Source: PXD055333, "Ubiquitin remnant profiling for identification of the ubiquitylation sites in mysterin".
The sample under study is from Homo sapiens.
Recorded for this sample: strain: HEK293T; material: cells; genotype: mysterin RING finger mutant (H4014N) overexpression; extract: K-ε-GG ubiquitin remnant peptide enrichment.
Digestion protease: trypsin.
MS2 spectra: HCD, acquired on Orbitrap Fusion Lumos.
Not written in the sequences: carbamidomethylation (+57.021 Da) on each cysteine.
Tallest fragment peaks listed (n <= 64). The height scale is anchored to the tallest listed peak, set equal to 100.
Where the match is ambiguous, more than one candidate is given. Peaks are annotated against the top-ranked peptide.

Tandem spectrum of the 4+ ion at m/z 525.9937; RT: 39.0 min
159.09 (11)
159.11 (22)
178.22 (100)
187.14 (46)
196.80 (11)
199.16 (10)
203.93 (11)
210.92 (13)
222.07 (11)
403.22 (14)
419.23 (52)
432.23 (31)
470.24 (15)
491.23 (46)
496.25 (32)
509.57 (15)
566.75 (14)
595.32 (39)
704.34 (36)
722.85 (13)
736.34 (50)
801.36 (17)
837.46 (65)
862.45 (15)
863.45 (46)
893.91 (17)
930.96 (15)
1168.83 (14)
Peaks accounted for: 159.09 -> W immonium, 491.23 -> y11³⁺, 566.75 -> y9²⁺, 704.34 -> y11-CH4SO²⁺, 736.34 -> y11²⁺, 893.91 -> y13²⁺
Ranking:
1) LSNWEPK(+114.04)DDAM(+15.99)SEHRR, probability 60%
2) anything else, probability 40%